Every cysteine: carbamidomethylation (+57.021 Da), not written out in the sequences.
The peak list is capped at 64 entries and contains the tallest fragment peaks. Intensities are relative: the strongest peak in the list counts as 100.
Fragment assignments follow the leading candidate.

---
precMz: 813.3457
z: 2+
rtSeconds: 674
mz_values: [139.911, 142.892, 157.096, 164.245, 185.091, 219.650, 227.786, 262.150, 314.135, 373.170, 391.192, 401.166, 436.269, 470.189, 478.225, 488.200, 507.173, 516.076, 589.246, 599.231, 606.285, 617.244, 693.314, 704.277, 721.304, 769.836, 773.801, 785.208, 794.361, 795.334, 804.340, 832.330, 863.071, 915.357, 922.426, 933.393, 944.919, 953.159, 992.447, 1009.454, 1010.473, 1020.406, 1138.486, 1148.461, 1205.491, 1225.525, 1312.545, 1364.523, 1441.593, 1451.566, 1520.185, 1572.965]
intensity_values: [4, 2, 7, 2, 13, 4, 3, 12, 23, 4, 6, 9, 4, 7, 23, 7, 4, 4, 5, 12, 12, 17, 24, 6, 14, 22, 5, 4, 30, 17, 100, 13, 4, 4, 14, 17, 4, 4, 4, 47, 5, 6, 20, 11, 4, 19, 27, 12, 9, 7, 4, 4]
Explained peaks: 262.15 is y2 +SR, 391.19 is y3 +E, 478.23 is y4 +S, 606.29 is y5 +Q, 693.31 is y6 +S, 794.36 is y7 +T, 922.43 is y8 +Q, 1009.45 is y9 +S, 1138.49 is y10 +E, 1225.53 is y11 +S, 1312.55 is y12 +S, 1441.59 is y13 +E, 721.30 is y13++, 769.84 is y14++ +P, 185.09 is b2 +SP, 314.14 is b3 +E, 401.17 is b4 +S, 488.20 is b5 +S, 617.24 is b6 +E, 704.28 is b7 +S, 832.33 is b8 +Q, 933.39 is b9 +T, 1020.41 is b10 +S, 1148.46 is b11 +Q, 1364.52 is b13 +SE, 1451.57 is b14 +S, 992.45 is y9-NH3, 470.19 is b5-H2O, 599.23 is b6-H2O, 915.36 is b9-H2O, 157.10 is a2, 373.17 is a4, 589.25 is a6, 804.34 is precursor-H2O++
Match: SPESSESQTSQSESR, probability 0.99
Modifications: none | Mass error: -2.7 ppm | Intensity explained: 87% | Precursor neutral mass: 1624.677 Da | Residues whose order the peaks leave open: none

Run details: The technique used to fragment the peptides was HCD. Origin: chemical peptide synthesis.